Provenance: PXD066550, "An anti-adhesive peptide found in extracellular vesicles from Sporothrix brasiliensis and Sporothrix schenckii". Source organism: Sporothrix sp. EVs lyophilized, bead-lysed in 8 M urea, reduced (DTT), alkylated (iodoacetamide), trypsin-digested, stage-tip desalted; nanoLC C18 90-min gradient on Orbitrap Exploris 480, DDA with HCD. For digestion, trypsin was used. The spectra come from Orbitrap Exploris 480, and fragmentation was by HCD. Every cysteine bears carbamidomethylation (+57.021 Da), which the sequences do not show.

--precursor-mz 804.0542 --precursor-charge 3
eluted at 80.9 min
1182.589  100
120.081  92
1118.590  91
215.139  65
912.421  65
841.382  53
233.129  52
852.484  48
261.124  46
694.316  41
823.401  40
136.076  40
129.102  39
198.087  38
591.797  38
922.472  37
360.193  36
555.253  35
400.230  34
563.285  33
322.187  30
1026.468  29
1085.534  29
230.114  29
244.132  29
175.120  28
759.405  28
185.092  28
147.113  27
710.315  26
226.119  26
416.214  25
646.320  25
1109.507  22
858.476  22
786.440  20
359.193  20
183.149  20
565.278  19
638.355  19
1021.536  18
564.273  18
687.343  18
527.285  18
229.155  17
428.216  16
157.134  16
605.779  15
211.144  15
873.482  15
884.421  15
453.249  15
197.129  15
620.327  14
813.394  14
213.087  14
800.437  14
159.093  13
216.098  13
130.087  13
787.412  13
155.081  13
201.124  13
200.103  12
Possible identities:
1. ALHQDEFANTTPYVIM[Oxidation]FGPDK | 0.99
Formula: C109H160N26O34S; Theoretical neutral mass: 2409.1311 Da; Precursor mass error: +4.0 ppm; Matched intensity: 73%
Assigned peaks:
1182.589  100 <y10+>
120.081  92 <immonium F>
1118.590  91 <y10-CH4SO+>
215.139  65 <?>
912.421  65 <b8+>
841.382  53 <b7+>
233.129  52 <internal-PY-CO>
852.484  48 <?>
261.124  46 <internal-PY>
694.316  41 <b6+>
823.401  40 <y7+>
136.076  40 <immonium Y>
129.102  39 <y1-H2O+>
198.087  38 <internal-NT-H2O>
591.797  38 <y10++>
922.472  37 <y8+>
360.193  36 <internal-PYV>
555.253  35 <b10-H2O++>
400.230  34 <?>
563.285  33 <y5+>
322.187  30 <b3+>
1026.468  29 <b9+>
1085.534  29 <y9+>
230.114  29 <?>
244.132  29 <y2-H2O+>
175.120  28 <?>
759.405  28 <y7-CH4SO+>
185.092  28 <internal-PD-CO>
147.113  27 <y1+>
710.315  26 <y6+>
226.119  26 <?>
416.214  25 <y4+>
646.320  25 <y6-CH4SO+>
1109.507  22 <b10-H2O+>
858.476  22 <y8-CH4SO+>
786.440  20 <?>
359.193  20 <y3+>
183.149  20 <?>
565.278  19 <b5+>
638.355  19 <?>
1021.536  18 <y9-CH4SO+>
564.273  18 <?>
687.343  18 <?>
527.285  18 <?>
229.155  17 <?>
428.216  16 <?>
157.134  16 <a2+>
605.779  15 <b11-H2O++>
211.144  15 <?>
873.482  15 <?>
884.421  15 <a8+>
453.249  15 <?>
197.129  15 <?>
620.327  14 <?>
813.394  14 <a7+>
213.087  14 <internal-PD>
800.437  14 <?>
159.093  13 <?>
216.098  13 <internal-NT>
130.087  13 <y1-NH3+>
787.412  13 <?>
155.081  13 <internal-GP>
201.124  13 <?>
200.103  12 <?>